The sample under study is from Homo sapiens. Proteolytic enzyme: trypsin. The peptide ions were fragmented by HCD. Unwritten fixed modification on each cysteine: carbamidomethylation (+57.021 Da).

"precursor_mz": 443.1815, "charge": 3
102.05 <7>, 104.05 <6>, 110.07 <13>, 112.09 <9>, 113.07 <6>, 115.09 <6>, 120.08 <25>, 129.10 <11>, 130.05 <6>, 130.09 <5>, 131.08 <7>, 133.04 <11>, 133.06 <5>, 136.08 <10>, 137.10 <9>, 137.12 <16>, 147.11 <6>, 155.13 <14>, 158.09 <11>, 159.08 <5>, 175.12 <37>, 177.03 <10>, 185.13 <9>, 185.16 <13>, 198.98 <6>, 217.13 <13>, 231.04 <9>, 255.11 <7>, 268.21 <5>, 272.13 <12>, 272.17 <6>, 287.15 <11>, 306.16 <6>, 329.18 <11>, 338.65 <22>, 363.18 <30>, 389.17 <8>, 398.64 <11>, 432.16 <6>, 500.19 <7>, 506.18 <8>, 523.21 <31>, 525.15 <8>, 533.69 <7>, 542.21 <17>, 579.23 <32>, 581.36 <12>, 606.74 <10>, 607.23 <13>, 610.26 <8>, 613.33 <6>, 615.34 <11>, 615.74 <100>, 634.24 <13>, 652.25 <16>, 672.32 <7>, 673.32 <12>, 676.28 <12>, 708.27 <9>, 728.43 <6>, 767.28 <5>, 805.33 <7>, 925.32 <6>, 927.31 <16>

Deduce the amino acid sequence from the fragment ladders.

The precursor is at m/z 443.1815, its charge is 3+, and its neutral mass is 1326.523 Da.

y series from the C-terminal end, starting value H2O + H+ (19.018):
y1 175.12: +156.10 = R
y2 306.16: +131.04 = M
y3 363.18: +57.02 = G
y4 523.21: +160.03 = C(+57.02)
y5 652.25: +129.04 = E
y6 767.28: +115.03 = D
y7 927.31: +160.03 = C(+57.02)
Between the last y ion and the whole peptide (MH+): 400.22 = a gap of unknown composition

From a start of one proton (1.007), the b ions read from the N-terminal end:
b(n) 676.28: +675.27 = a gap of unknown composition
b(n) 805.33: +129.05 = E

Partial sequence: {400.22}CDECGMR.

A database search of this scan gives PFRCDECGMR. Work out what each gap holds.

PFR weighs 400.222, for the gap of 400.22.
The peptide's calculated mass is 1326.527 Da.

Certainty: firm
Fragment matches:
imm. E	102.05
imm. M	104.05
imm. R-NH3	112.09
imm. F	120.08
imm. C(cam)	133.04
y1-NH3+	158.09
y1+	175.12
a2+	217.13
y2+	306.16
b5++	338.65
y3+	363.18
RCD internal	432.16
y4-NH3+	506.18
y4+	523.21
y8-NH3++	533.69
y8++	542.21
FRCD internal	579.23
y9-H2O++	606.74
y9-NH3++	607.23
y9++	615.74
y5-H2O+	634.24
y5+	652.25
b5+	676.28
y6+	767.28
b6+	805.33
y7+	927.31